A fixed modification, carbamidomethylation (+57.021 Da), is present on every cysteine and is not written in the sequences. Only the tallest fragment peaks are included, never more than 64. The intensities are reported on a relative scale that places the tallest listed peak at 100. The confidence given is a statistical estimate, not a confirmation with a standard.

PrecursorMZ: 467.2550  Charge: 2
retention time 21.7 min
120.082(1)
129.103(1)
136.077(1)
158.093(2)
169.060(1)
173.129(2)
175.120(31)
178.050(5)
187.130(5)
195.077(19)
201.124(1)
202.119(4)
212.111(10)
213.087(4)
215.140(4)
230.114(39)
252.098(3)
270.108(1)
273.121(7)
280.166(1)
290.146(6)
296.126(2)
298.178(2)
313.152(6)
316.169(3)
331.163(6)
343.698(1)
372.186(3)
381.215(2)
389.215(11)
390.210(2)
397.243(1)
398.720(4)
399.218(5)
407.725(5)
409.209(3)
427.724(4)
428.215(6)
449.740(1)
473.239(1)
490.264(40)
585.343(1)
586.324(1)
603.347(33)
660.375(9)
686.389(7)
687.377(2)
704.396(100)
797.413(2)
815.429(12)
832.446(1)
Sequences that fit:
#1 TQTLTVDR, probability 99%
Cleavages seen: 6 of 7 | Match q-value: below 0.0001 | From protein: Dihydrolipoyl dehydrogenase (lpdA-1, Q57D13) | Residues: 279-286 | Species: Brucella abortus
Annotation:
704.396	y6+
490.264	y4+
230.114	b2+
603.347	y5+
175.120	y1+
815.429	y7-NH3+
389.215	y3+
273.121	y2-NH3+
686.389	y6-H2O+
313.152	b3-H2O+
290.146	y2+
331.163	b3+
407.725	y7-H2O++
213.087	b2-NH3+
202.119	a2+
215.140	int. TL
372.186	y3-NH3+
158.093	y1-NH3+
173.129	int. TV-CO
201.124	int. TV
586.324	y5-NH3+
473.239	y4-NH3+
343.698	y6-H2O++

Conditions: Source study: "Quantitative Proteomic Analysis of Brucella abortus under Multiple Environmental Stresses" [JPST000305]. Sample origin: Brucella abortus. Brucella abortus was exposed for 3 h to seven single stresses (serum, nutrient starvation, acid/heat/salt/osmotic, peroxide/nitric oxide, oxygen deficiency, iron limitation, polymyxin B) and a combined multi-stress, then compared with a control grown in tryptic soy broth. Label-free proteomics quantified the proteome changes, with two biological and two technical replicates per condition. Digestion was done with trypsin. MS/MS acquired on Q Exactive.